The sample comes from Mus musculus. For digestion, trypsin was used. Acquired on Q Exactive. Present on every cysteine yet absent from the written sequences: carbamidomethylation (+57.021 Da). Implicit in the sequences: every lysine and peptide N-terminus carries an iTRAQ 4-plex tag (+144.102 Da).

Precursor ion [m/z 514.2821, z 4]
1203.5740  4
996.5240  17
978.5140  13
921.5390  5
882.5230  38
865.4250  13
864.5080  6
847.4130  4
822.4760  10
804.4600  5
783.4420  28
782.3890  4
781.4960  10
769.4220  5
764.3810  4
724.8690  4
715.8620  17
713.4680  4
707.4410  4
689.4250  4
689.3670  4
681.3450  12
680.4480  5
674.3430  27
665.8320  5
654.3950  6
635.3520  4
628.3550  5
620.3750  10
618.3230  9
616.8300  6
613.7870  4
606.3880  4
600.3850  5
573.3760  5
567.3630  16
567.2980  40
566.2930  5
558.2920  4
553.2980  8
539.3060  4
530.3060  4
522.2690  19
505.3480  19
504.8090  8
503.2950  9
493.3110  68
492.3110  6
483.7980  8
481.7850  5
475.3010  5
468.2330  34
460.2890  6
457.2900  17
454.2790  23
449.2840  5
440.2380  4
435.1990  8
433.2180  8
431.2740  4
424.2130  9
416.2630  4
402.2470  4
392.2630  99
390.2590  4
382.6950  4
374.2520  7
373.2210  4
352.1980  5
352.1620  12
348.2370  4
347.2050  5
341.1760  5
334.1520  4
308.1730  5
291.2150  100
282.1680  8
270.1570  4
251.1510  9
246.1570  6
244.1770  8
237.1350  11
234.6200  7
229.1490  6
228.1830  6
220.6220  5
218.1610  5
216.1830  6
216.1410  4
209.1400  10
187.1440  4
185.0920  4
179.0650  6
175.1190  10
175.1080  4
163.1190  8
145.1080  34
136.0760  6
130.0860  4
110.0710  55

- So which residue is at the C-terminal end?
  It is lysine (K).

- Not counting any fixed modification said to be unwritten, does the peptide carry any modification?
  The answer is no.

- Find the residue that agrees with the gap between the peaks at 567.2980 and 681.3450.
  That is a gap of 114.0470, so it matches asparagine (N) (residue mass 114.0429).

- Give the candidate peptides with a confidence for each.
    HGEVNTTLHVDTLTTK [99%]

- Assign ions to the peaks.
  {"y1": 291.2150, "y2": 392.2630, "y3": 493.3110, "y5": 707.4410, "y6": 822.4760, "y7": 921.5390, "b1": 282.1680, "b3": 468.2330, "b3 2+": 234.6200, "b4": 567.2980, "b5": 681.3450, "b5 2+": 341.1760, "b6": 782.3890, "b8": 996.5240, "b10 2+": 616.8300, "b11 2+": 674.3430, "b12 2+": 724.8690, "y2-H2O": 374.2520, "y3-H2O": 475.3010, "y6-H2O": 804.4600, "y10-NH3 2+": 628.3550, "b6-H2O": 764.3810, "b6-H2O 2+": 382.6950, "b7-H2O": 865.4250, "b7-H2O 2+": 433.2180, "b8-H2O": 978.5140, "b9-H2O 2+": 558.2920, "b11-NH3 2+": 665.8320, "b12-H2O 2+": 715.8620, "a3": 440.2380, "a4": 539.3060, "internal HV-CO": 209.1400, "internal HV": 237.1350, "internal LH": 251.1510, "internal HVD": 352.1620, "internal TLH": 352.1980, "immonium H": 110.0710, "tag ion": 145.1080}

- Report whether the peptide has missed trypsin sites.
  No.